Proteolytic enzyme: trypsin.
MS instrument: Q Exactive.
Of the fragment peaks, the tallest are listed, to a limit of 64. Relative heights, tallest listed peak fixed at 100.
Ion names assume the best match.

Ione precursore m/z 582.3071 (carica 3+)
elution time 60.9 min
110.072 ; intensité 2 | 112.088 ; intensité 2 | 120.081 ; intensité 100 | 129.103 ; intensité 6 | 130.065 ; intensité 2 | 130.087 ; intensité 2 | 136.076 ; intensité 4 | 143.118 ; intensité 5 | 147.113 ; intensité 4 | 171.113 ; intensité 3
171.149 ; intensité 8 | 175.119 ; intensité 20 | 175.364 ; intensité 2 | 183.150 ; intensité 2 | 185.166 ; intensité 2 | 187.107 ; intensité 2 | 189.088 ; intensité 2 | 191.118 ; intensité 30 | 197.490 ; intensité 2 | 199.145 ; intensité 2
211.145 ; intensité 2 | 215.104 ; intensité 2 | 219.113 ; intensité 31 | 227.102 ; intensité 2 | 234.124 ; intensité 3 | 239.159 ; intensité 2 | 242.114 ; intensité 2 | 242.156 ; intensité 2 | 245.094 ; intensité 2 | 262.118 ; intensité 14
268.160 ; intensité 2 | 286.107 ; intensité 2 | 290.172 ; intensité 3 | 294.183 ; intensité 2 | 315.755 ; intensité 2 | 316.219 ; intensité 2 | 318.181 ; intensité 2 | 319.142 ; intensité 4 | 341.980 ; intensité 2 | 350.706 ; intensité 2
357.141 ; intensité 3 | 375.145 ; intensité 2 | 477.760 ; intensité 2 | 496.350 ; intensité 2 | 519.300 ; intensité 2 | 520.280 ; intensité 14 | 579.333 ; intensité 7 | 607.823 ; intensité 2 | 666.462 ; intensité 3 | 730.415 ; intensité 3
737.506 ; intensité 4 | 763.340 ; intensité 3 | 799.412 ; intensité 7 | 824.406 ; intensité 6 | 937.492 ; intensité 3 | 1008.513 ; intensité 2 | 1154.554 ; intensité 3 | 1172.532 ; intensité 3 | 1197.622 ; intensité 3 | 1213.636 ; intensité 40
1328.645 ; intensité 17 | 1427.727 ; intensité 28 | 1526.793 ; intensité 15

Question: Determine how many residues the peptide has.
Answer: Peptide length = 15 residues.

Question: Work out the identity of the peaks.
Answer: 175.119 = y1, 579.333 = y4, 290.172 = y4 2+, 477.760 = y7 2+, 1213.636 = y10, 1328.645 = y11, 1427.727 = y12, 1526.793 = y13, 799.412 = y14 2+, 219.113 = b2, 318.181 = b3, 824.406 = y6-NH3, 937.492 = y7-NH3, 1008.513 = y8-NH3, 191.118 = a2, 143.118 = internal-AV-CO, 171.113 = internal-AV, 171.149 = internal-VV-CO, 187.107 = internal-VD-CO, 189.088 = internal-TS, 199.145 = internal-VV, 215.104 = internal-VD, 112.088 = imm(R-NH3), 120.081 = imm(F)

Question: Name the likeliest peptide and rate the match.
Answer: FAVVDTSAIFDTFRR
Confidence in the match: very strong
Could also be: n/a

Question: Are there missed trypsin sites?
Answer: The number of missed sites is 1: after R14.